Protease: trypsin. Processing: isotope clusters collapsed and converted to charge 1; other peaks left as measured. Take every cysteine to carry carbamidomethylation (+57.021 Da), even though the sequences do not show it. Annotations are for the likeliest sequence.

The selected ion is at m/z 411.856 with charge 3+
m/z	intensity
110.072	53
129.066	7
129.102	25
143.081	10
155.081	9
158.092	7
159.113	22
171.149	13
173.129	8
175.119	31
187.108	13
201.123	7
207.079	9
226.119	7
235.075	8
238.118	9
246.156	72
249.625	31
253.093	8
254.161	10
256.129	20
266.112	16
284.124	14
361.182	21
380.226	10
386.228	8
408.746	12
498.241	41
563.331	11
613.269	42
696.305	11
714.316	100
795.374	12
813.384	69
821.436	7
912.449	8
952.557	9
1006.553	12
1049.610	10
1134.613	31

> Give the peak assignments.
110.07 (imm. H) | 158.09 (y1-17) | 159.11 (internal SV-28) | 173.13 (internal VT-28) | 175.12 (y1) | 187.11 (internal SV) | 201.12 (internal VT) | 207.08 (a2) | 235.08 (b2) | 246.16 (y2) | 249.63 (y4^2) | 253.09 (internal DH) | 361.18 (y3) | 498.24 (y4) | 613.27 (y5) | 696.31 (y6-18) | 714.32 (y6) | 795.37 (y7-18) | 813.38 (y7) | 912.45 (y8)

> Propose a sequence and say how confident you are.
1) M(+15.99)SSVVTDHDAR (99%)

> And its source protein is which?
Tyrosine--tRNA ligase (LOC126913064, A0A2H1V1Y3, Spodoptera frugiperda), residues 133 to 143.

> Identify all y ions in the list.
y1, y2, y3, y4, y5, y6, y7 and y8.